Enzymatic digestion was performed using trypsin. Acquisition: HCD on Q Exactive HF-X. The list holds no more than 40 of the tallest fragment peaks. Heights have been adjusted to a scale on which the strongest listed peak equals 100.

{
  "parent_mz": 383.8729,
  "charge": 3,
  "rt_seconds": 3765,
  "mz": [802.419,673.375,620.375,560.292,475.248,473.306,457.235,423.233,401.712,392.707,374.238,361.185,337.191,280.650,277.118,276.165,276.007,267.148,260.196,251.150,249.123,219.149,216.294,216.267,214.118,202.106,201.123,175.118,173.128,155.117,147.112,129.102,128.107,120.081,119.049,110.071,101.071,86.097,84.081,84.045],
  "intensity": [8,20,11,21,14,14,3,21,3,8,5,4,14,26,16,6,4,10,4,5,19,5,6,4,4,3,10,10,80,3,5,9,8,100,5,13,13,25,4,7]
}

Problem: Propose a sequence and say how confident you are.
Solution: TVFELHFTR
Estimated confidence: 99%
Other contenders: none

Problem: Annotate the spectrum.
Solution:
imm E-18: 84.045
imm L/I: 86.097
imm H: 110.071
imm F: 120.081
a2: 173.128
y1: 175.118
b2: 201.123
internal FT: 249.123
internal LH: 251.150
y2: 276.165
internal FE: 277.118
y4^2: 280.650
y5^2: 337.191
y6-18^2: 392.707
y6^2: 401.712
y3: 423.233
y7^2: 475.248
y4: 560.292
y5: 673.375
y6: 802.419